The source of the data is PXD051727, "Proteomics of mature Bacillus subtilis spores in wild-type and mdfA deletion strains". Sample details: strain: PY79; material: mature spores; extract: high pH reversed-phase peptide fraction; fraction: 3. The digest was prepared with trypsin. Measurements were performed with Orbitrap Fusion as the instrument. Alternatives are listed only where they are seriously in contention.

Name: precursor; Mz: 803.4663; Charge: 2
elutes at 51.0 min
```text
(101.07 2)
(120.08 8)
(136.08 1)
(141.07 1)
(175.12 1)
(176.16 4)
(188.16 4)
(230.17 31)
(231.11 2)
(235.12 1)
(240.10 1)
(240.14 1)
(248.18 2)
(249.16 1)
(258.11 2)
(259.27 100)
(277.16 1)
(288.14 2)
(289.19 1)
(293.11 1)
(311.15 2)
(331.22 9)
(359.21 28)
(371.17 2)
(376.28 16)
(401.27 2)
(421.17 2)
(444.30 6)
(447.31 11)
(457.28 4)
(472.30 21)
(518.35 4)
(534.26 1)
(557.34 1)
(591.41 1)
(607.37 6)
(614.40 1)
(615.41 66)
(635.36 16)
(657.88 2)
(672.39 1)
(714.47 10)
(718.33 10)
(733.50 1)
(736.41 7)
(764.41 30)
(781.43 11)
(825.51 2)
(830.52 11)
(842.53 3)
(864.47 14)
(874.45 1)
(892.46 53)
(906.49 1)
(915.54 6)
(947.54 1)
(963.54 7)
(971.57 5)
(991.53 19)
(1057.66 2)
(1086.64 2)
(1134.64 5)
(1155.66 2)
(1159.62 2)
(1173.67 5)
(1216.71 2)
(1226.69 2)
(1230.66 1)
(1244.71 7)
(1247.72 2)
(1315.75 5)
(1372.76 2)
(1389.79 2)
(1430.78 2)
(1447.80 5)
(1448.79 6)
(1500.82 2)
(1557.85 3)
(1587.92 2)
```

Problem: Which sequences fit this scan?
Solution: [TMT6plex]-ELYEQVPAAK[TMT6plex]
Match confidence: confident, 99%

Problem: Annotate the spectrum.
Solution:
Q immonium	101.07
Y immonium	136.08
intact tag	230.17
int EQ-18	240.10
int PAA	240.14
int LY-28	249.16
int EQ	258.11
int LY	277.16
int YE	293.11
a1	331.22
b1	359.21
y1	376.28
int YEQ	421.17
a2	444.30
y2	447.31
b2	472.30
y3	518.35
int LYEQ	534.26
a3	607.37
y4	615.41
b3	635.36
y5	714.47
a4	736.41
b4	764.41
y6-17	825.51
y6	842.53
a5	864.47
b5-18	874.45
b5	892.46
a6	963.54
y7	971.57
b6	991.53
y8	1134.64
b8	1159.62
b9	1230.66
y9	1247.72

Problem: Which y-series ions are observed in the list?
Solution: y1, y2, y3, y4, y5, y6, y7, y8 and y9.

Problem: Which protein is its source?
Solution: Malonyl CoA-acyl carrier protein transacylase (fabD, P71019), residues 21 to 30.

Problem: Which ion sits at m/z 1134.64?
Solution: The signal at m/z 1134.64 is annotated y8: the last 8 residues (YEQVPAAK), charge 1+.